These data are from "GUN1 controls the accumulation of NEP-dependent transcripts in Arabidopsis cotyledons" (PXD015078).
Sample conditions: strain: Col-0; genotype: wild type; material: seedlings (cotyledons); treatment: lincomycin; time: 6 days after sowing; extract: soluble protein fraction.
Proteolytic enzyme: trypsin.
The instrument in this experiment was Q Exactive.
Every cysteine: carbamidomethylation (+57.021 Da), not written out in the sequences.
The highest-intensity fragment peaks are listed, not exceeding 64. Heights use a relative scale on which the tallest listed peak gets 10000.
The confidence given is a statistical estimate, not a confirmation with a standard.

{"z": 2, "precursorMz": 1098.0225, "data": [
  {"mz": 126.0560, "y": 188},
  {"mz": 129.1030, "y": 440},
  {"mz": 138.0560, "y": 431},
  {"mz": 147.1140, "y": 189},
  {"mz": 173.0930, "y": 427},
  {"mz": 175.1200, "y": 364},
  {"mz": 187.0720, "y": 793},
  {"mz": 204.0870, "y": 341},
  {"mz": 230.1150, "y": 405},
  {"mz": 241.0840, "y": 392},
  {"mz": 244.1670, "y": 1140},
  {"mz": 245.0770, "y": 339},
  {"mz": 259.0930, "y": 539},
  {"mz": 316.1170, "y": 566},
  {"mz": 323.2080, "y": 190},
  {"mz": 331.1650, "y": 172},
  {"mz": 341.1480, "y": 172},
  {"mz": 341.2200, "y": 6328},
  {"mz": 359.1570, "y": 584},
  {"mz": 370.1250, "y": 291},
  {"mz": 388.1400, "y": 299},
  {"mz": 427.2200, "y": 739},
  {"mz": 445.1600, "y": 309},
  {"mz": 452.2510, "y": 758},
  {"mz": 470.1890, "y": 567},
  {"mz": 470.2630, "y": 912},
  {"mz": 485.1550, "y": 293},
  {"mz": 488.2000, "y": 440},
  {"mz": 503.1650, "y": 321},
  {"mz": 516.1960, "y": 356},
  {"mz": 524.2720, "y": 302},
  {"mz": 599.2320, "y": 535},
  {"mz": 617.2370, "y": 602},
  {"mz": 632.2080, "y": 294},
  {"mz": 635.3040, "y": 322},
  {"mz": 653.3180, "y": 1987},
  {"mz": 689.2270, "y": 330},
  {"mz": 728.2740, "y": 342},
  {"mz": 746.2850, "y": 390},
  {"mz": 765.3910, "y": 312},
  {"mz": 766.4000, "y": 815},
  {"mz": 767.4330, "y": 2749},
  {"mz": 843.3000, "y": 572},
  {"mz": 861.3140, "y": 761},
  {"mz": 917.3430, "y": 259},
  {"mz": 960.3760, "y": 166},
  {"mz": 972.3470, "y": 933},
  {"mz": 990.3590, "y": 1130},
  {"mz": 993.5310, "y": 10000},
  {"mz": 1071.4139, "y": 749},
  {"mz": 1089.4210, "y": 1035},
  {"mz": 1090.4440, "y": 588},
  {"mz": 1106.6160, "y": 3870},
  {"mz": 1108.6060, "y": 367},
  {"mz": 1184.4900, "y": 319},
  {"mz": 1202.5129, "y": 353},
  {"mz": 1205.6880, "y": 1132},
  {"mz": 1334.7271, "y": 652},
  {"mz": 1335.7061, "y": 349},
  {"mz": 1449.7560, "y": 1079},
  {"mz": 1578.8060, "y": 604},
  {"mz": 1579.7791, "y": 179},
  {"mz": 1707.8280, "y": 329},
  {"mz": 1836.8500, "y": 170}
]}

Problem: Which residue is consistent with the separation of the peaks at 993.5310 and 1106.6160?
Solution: The interval measures 113.0850 and matches leucine or isoleucine (L/I), residue mass 113.0841.

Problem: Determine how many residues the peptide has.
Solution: A total of 20 residues.

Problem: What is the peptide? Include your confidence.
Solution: TAGEEEEDEVIPEPTVEPPK - 99%

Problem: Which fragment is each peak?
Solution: 129.10 is y1-H2O | 147.11 is y1 | 173.09 is b2 | 187.07 is int GE | 230.12 is b3 | 241.08 is int EE-H2O | 244.17 is y2 | 245.08 is int ED | 259.09 is int EE | 316.12 is int GEE | 323.21 is y3-H2O | 331.17 is a4 | 341.15 is b4-H2O | 341.22 is y3 | 359.16 is b4 | 370.13 is int EEE-H2O | 388.14 is int EEE | 427.22 is int EPTV | 445.16 is int GEEE | 452.25 is y4-H2O | 470.19 is b5-H2O | 470.26 is y4 | 488.20 is b5 | 503.17 is int EEED | 524.27 is int PEPTV | 599.23 is b6-H2O | 653.32 is int PEPTVE | 728.27 is b7-H2O | 746.29 is b7 | 767.43 is y7 | 843.30 is b8-H2O | 861.31 is b8 | 972.35 is b9-H2O | 990.36 is b9 | 993.53 is y9 | 1071.41 is b10-H2O | 1089.42 is b10 | 1106.62 is y10 | 1202.51 is b11 | 1205.69 is y11 | 1334.73 is y12 | 1449.76 is y13 | 1578.81 is y14 | 1707.83 is y15

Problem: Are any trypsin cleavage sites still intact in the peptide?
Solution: No missed cleavages.

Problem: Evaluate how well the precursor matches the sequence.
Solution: Since the calculated m/z is 1098.0155, the error works out to +6.3 ppm.